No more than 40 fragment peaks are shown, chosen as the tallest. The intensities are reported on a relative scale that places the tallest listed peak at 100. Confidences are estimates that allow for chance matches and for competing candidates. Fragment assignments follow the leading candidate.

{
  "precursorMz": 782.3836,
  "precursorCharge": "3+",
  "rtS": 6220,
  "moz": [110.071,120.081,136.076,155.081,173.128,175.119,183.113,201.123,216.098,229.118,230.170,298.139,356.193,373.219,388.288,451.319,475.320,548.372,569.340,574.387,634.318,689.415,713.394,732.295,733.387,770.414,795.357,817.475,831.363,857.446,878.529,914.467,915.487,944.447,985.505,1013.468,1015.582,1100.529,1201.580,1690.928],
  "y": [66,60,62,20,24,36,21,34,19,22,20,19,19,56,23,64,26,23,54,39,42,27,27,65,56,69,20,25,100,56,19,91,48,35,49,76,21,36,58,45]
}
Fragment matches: y1 +R at 175.119; y3 +PT at 373.219; y5 +PV at 569.340; y7 +GS at 713.394; y8 +G at 770.414; y9 +S at 857.446; y10 +G at 914.467; y11 +A at 985.505; y12 +D at 1100.529; y13 +T at 1201.580; b3 +(tmtpro)-S(ph)ME at 732.295; b4 +V at 831.363; b5 +L at 944.447; y3-NH3 at 356.193; b3-H3PO4 at 634.318; b4-H3PO4 at 733.387; b6-H2O at 1013.468; int(LS-CO) at 173.128; int(LS-H2O) at 183.113; int(LS) at 201.123; int(AGS) at 216.098; int(EV) at 229.118
Matches:
* (tmtpro)-S(ph)MEVLSITDAGSGGSPVPTR: near certain
Mods: a TMTpro tag on the N-terminus and phosphorylation on S1
Molecular formula: C89[13C]7H163N24[15N]2O37PS
Intensity explained: 63%
Cleavages seen: 13 of 19
Neutral mass: 2344.129 Da

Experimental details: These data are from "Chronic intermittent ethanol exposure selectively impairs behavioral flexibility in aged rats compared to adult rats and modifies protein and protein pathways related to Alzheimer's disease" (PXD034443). The sample under study is from Rattus norvegicus. Conditions of this sample: material: hippocampus; time: young adult (8 weeks old at start); extract: phosphopeptide enrichment; tmt mix: ethanol gavage and water gavage rats; fraction: 3. Digestion of the proteins employed trypsin. Acquisition instrument: Q Exactive HF.